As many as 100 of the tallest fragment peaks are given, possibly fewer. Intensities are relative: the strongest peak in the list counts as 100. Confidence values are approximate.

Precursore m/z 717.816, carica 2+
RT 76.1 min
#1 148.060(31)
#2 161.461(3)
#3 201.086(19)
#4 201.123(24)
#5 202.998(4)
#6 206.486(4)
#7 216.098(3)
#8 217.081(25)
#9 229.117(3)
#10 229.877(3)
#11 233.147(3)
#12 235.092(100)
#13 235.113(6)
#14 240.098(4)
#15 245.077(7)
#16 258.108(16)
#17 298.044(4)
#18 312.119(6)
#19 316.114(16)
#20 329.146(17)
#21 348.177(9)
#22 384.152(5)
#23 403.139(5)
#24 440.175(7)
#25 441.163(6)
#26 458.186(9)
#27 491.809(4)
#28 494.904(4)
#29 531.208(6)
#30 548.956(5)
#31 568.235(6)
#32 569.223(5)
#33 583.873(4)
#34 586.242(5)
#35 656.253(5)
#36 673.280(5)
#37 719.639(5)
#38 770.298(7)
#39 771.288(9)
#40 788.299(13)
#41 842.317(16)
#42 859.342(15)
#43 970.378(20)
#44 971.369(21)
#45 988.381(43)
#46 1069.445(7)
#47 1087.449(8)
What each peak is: 148.060 -> y1 +E; 235.092 -> y2 +S; 348.177 -> y3 +I; 258.108 -> b2 +QE; 329.146 -> b3 +A; 458.186 -> b4 +E; 586.242 -> b5 +Q; 673.280 -> b6 +S; 788.299 -> b7 +D; 859.342 -> b8 +A; 988.381 -> b9 +E; 1087.449 -> b10 +V; 217.081 -> y2-H2O; 240.098 -> b2-H2O; 312.119 -> b3-NH3; 440.175 -> b4-H2O; 441.163 -> b4-NH3; 568.235 -> b5-H2O; 569.223 -> b5-NH3; 656.253 -> b6-NH3; 770.298 -> b7-H2O; 771.288 -> b7-NH3; 842.317 -> b8-NH3; 970.378 -> b9-H2O; 971.369 -> b9-NH3; 1069.445 -> b10-H2O; 201.086 -> internal-EA; 201.123 -> internal-IS; 216.098 -> internal-QS; 229.117 -> internal-EV; 316.114 -> internal-DAE
Rank 1: QEAEQSDAEVISE - almost certain, 99%
Modifications: none | Chemical formula: C57H91N15O28 | Monoisotopic mass: 1433.6158 Da | Share of listed intensity explained: 87% | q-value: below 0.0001 | Protein's organism: Bdellovibrio bacteriovorus | Measured neutral mass: 1433.617 Da | Residues whose order the peaks leave open: Q1-E2

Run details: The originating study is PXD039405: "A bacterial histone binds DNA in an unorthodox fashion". Sample details: organism: Bdellovibrio bacteriovorus; material: cells; extract: whole cell extract; method: Q Exactive, HCD, 120 min gradient. Peptides were produced with trypsin as the protease. Fragment ions were generated by HCD.